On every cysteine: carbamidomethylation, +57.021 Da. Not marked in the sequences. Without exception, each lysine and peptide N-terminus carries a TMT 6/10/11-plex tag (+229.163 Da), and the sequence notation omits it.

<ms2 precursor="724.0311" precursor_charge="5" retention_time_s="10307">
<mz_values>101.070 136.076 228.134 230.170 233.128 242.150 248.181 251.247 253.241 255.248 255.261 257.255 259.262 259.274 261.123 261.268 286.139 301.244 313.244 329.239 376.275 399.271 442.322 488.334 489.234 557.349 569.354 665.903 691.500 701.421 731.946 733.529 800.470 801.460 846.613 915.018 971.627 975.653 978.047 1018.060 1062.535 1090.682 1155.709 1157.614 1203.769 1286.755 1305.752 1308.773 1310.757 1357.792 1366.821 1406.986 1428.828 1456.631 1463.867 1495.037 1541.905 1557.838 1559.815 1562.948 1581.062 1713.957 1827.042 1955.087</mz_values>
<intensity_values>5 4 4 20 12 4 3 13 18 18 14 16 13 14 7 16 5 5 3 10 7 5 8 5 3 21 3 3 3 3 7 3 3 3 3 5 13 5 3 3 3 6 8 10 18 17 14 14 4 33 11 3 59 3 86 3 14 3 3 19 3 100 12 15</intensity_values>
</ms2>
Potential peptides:
- VIN(+0.98)GKPSMAAIGDLQVVPYLDELKK 0.99
Modified residues: deamidation on N3
Precursor error: +1.6 ppm
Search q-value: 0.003
Observed mass: 3615.119 Da
Matched peaks: 376.28 (y1), 733.53 (y2), 846.61 (y3), 975.65 (y4), 488.33 (y4 2+), 1090.68 (y5), 1203.77 (y6), 1366.82 (y7), 1463.87 (y8), 1562.95 (y9), 329.24 (b1), 442.32 (b2), 557.35 (b3), 971.63 (b5), 1155.71 (b7), 1286.76 (b8), 1357.79 (b9), 1428.83 (b10), 1541.91 (b11), 1713.96 (b13), 1827.04 (b14), 1955.09 (b15), 978.05 (b15 2+), 569.35 (b7-H2O 2+), 301.24 (a1), 228.13 (int QV), 233.13 (int PY-CO), 242.15 (int LQ), 261.12 (int PY), 286.14 (int IN(+0.98)G), 489.23 (int PYLD), 101.07 (immonium Q), 136.08 (immonium Y), 230.17 (cleaved tag)

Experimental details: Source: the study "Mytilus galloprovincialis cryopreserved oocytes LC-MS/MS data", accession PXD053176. The biological source of the sample is Mytilus galloprovincialis. Conditions of this sample: material: oocytes; multiplexed conditions: seawater control, DMSO 1.5 M, ethylene glycol 1.5 M, each cryoprotectant with flash freezing or monitored slow freezing; fraction: 7. Protease for the digest: trypsin. Mass spectrometer: LTQ Orbitrap Elite.